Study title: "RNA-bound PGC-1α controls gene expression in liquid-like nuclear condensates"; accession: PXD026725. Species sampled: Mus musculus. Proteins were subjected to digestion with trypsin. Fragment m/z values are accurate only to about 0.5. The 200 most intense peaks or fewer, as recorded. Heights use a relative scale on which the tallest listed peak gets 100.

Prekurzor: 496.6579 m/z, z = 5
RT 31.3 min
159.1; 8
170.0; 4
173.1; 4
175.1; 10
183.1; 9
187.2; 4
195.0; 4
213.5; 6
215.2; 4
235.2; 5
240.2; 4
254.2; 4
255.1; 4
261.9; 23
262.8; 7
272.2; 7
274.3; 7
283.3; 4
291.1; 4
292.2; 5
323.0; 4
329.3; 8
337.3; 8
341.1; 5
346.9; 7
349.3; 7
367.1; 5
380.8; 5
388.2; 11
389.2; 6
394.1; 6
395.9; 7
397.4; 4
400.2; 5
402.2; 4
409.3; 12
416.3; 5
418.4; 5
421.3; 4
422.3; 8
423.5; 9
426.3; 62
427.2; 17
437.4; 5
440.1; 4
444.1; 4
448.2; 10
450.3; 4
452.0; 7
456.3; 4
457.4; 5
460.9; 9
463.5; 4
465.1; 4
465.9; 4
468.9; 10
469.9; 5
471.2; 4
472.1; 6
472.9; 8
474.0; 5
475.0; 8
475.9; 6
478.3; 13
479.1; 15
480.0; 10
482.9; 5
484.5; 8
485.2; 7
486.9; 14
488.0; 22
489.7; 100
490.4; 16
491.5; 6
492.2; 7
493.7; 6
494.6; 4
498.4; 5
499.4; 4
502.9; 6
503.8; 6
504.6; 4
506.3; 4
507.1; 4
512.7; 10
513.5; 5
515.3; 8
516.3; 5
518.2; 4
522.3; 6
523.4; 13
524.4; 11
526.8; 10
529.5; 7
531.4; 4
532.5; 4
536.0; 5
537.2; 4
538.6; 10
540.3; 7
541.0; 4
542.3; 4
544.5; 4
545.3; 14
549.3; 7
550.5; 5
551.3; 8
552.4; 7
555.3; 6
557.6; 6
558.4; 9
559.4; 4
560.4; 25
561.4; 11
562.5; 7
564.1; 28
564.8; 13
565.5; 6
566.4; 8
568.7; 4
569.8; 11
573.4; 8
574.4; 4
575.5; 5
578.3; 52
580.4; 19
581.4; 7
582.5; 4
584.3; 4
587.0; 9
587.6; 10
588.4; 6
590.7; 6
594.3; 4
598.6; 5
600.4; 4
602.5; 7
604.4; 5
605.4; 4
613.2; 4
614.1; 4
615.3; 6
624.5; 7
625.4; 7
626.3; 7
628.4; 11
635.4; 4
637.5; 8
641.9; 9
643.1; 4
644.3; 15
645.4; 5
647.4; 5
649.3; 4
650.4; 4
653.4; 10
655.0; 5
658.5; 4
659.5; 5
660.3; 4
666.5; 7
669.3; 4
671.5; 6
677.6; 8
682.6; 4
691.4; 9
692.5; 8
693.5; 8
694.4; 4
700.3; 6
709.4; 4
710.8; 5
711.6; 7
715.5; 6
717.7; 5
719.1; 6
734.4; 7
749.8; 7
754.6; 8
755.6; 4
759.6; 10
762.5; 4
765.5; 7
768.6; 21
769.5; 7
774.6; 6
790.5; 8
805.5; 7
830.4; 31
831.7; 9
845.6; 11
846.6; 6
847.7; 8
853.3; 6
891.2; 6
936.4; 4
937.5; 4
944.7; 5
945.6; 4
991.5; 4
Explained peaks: 175.1 is y1, 272.2 is y2, 329.3 is y3, 426.3 is y4, 523.4 is y5, 580.4 is y6, 790.5 is y8, 472.9 is y10++, 569.8 is y12++, 545.3 is b6, 448.2 is b15+++, 768.6 is b17++, 845.6 is b19++, 830.4 is y9-NH3, 759.6 is b17-H2O++, 409.3 is y4-NH3 or y13+++, 427.2 is y4 isotope, 581.4 is y6 isotope
Possible sequences:
  GPVGPHGPPGKDGTSGHPGPIGPPGPR (99%)
Modifications: none; Theoretical neutral mass: 2478.2516 Da; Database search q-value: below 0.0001; Source protein: Collagen alpha-1(III) chain (Col3a1, P08121)